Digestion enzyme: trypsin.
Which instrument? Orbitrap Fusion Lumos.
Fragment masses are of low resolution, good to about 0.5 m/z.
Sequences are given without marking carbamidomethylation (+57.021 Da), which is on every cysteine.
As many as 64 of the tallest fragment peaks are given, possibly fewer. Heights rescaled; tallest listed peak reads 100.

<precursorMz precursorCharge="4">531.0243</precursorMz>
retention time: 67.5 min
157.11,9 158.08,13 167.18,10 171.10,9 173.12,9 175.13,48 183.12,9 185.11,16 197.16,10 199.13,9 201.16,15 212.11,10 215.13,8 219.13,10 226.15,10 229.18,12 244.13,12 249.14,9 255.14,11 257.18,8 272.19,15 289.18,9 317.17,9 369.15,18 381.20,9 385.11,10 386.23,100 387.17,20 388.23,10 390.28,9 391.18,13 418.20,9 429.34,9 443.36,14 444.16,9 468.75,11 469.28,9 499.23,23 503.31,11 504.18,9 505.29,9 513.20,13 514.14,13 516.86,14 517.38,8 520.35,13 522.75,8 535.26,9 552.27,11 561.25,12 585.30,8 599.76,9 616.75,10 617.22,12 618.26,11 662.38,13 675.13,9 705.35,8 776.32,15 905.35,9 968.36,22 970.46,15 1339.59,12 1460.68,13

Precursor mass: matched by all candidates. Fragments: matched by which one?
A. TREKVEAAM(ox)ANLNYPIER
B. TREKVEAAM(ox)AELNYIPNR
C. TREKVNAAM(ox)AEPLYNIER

Option: B; peptide: TREKVEAAM(ox)AELNYIPNR. Matched ions (b and y): 9 for A, 12 for B and 3 for C.

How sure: near certain
What each peak is:
  175.13 y1
  289.18 y2
  386.23 y3
  499.23 y4
  662.38 y5
  776.32 y6
  443.36 b8++
  516.86 b9++
  552.27 b10++
  616.75 b11++
  157.11 y1-H2O
  158.08 y1-NH3
  369.15 b3-H2O or y3-NH3